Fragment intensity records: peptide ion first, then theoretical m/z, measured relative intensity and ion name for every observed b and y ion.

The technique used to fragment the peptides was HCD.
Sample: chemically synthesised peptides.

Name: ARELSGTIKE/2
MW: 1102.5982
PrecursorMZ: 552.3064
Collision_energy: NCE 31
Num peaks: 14
148.060 140 y1
228.146 10 b2
276.155 470 y2
358.190 20 b7^2
389.239 40 y3
470.272 30 b4
478.780 40 b9^2
557.304 30 b5
614.326 40 b6
634.341 20 y6
715.373 310 b7
828.457 999 b8
876.467 20 y8
956.552 50 b9

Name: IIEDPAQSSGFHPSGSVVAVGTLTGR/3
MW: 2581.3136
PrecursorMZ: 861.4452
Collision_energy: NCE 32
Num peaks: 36
175.119 50 y1
227.175 539 b2
232.140 30 y2
333.188 40 y3
356.218 70 b3
446.272 30 y4
471.245 110 b4
547.320 40 y5
604.341 280 y6
639.335 10 b6
650.865 40 y14^2
703.410 140 y7
719.394 100 y15^2
767.393 20 b7
774.447 210 y8
821.439 50 y17^2
855.410 10 b17^2
864.955 120 y18^2
873.515 150 y9
908.471 260 y19^2
972.500 120 y20^2
989.997 50 b20^2
1008.019 140 y21^2
1056.545 999 y22^2
1059.616 30 y11
1114.059 220 y23^2
1116.637 50 y12
1178.580 350 y24^2
1203.669 80 y13
1235.122 50 y25^2
1300.722 749 y14
1437.781 130 y15
1584.849 10 y16
1641.871 20 y17
1728.903 20 y18
1815.935 20 y19

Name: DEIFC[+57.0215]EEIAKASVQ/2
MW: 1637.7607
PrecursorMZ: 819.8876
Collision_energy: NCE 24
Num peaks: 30
147.076 516 y1
245.077 902 b2
246.145 290 y2
333.177 97 y3
358.161 999 b3
404.214 86 y4
505.229 333 b4
532.309 440 y5
567.777 64 y10^2
603.346 516 y6
618.284 215 b10^2
641.311 150 y11^2
653.803 311 b11^2
665.260 161 b5
697.319 344 b12^2
716.430 247 y7
746.853 118 b13^2
794.303 140 b6
845.473 258 y8
923.345 290 b7
974.515 258 y9
1036.429 301 b8
1107.466 365 b9
1134.546 408 y10
1235.561 64 b10
1281.614 269 y11
1306.598 172 b11
1393.630 193 b12
1394.698 183 y12
1492.699 64 b13

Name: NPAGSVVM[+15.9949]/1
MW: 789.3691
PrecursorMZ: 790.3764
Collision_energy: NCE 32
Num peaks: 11
166.053 500 y1
212.103 609 b2
265.122 999 y2
283.140 460 b3
340.162 380 b4
364.190 160 y3
427.194 509 b5
508.244 929 y5
526.262 370 b6
625.330 160 b7
676.333 290 y7

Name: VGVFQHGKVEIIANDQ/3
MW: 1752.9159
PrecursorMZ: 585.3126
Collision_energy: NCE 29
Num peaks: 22
147.076 999 y1
157.097 180 b2
256.166 110 b3
262.103 599 y2
376.146 90 y3
403.234 30 b4
447.183 60 y4
476.772 50 b9^2
531.293 60 b5
541.293 360 b10^2
597.835 959 b11^2
654.377 509 b12^2
668.352 190 b6
689.896 290 b13^2
746.917 250 b14^2
802.394 110 y7
804.431 629 b15^2
827.931 40 y15^2
853.468 110 b8
952.536 70 b9
1081.579 160 b10
1194.663 190 b11

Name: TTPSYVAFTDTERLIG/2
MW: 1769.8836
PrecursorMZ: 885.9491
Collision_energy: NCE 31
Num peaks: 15
203.103 130 b2
387.187 20 b4
458.309 90 y4
649.319 40 b6
688.399 170 y6
784.901 320 y14^2
803.426 190 y7
835.425 30 y15^2
904.473 420 y8
1051.542 649 y9
1122.579 999 y10
1221.647 490 y11
1384.711 160 y12
1471.743 110 y13
1568.796 170 y14

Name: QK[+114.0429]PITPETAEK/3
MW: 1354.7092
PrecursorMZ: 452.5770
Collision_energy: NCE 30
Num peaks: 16
147.113 90 y1
276.155 70 y2
337.671 649 y6^2
341.698 20 b5^2
347.193 70 y3
371.204 90 b2
388.195 50 y7^2
448.240 280 y4
468.257 20 b3
493.264 10 y9^2
577.283 210 y5
581.341 140 b4
674.336 999 y6
682.388 40 b5
775.383 70 y7
985.520 10 y9

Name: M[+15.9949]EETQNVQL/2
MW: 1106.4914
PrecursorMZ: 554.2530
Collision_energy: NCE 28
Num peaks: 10
132.102 230 y1
260.160 420 y2
277.085 140 b2
359.229 40 y3
406.128 200 b3
507.176 180 b4
635.234 330 b5
749.277 999 b6
848.345 539 b7
976.404 40 b8

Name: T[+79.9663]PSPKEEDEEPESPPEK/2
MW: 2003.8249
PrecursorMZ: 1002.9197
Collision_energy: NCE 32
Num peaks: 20
147.113 30 y1
276.155 20 y2
279.074 20 b2
366.106 10 b3
373.208 130 y3
470.261 999 y4
557.293 300 y5
686.336 30 y6
771.844 80 y13^2
783.388 430 y7
820.370 979 y14^2
863.886 200 y15^2
912.431 579 y8
1041.474 190 y9
1156.500 90 y10
1222.451 30 b10
1285.543 120 y11
1414.586 160 y12
1535.578 20 b13
1639.733 90 y14

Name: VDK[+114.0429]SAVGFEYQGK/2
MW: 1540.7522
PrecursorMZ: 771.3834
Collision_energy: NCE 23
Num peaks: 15
204.134 20 y2
457.241 40 b3
495.256 20 y4
544.273 20 b4
615.310 30 b5
624.299 20 y5
664.336 60 y11^2
714.378 80 b6
721.849 30 y12^2
771.367 999 y6
828.389 100 y7
918.468 10 b8
927.457 40 y8
998.494 30 y9
1085.526 50 y10

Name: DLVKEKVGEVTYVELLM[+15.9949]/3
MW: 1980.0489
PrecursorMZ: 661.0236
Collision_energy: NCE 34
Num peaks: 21
166.053 999 y1
229.118 280 b2
279.137 320 y2
328.187 90 b3
357.213 10 b6^2
392.221 20 y3
456.282 10 b4
549.314 20 b10^2
585.324 40 b5
599.838 50 b11^2
681.369 140 b12^2
713.419 30 b6
730.903 80 b13^2
795.425 150 b14^2
812.488 30 b7
851.967 40 b15^2
869.509 20 b8
998.552 40 b9
1097.620 30 b10
1198.668 20 b11
1361.731 20 b12

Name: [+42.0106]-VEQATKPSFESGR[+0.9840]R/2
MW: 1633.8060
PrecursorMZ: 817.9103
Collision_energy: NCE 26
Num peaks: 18
175.119 60 y1
271.129 30 b2
399.187 90 b3
442.230 50 b8^2
470.225 170 b4
476.258 50 y4
532.778 10 y9^2
571.272 120 b5
583.302 10 y10^2
618.820 10 y11^2
682.849 80 y12^2
747.371 80 y13^2
796.420 999 b7
936.453 490 y8
1064.548 70 y9
1159.563 40 b10
1165.596 70 y10
1236.633 30 y11

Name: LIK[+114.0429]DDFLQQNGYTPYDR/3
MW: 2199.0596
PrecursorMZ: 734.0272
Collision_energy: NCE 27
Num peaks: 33
175.119 140 y1
227.175 200 b2
275.635 160 y4^2
290.146 50 y2
326.158 50 y5^2
423.721 30 b6^2
453.209 60 y3
469.313 110 b3
480.263 40 b7^2
544.293 50 b8^2
550.262 999 y4
557.252 40 y9^2
584.340 40 b4
608.322 50 b9^2
621.281 80 y10^2
651.310 709 y5
665.344 30 b10^2
677.823 20 y11^2
693.854 60 b11^2
699.367 60 b5
775.386 10 b12^2
814.373 300 y6
846.436 380 b6
871.394 699 y7
959.520 340 b7
985.437 679 y8
987.453 160 y15^2
1043.995 20 y16^2
1087.578 190 b8
1113.496 350 y9
1215.637 40 b9
1241.555 80 y10
1354.639 20 y11

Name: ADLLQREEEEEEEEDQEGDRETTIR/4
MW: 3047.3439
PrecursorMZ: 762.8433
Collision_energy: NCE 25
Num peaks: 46
175.119 30 y1
187.071 170 b2
300.155 579 b3
388.225 60 y6^2
413.239 180 b4
413.725 30 b7^2
445.738 20 y7^2
474.249 170 y8^2
478.246 110 b8^2
483.559 20 y12^3
490.298 20 y4
526.573 20 y13^3
538.770 120 y9^2
541.298 60 b5
542.767 210 b9^2
569.587 40 y14^3
602.799 280 y10^2
607.288 310 b10^2
612.601 40 y15^3
655.615 40 y16^3
660.313 519 y11^2
671.810 310 b11^2
697.399 60 b6
698.630 20 y17^3
724.834 789 y12^2
736.331 190 b12^2
775.442 20 y6
789.356 999 y13^2
800.852 70 b13^2
826.442 80 b7
836.692 240 y20^3
853.877 929 y14^2
865.374 20 b14^2
879.378 669 y21^3
917.073 559 y22^3
918.398 529 y15^2
954.767 270 y23^3
982.919 240 y16^2
993.110 80 y24^3
1047.441 110 y17^2
1084.527 130 b9
1111.962 20 y18^2
1176.483 10 y19^2
1213.570 100 b10
1342.612 50 b11
1471.655 20 b12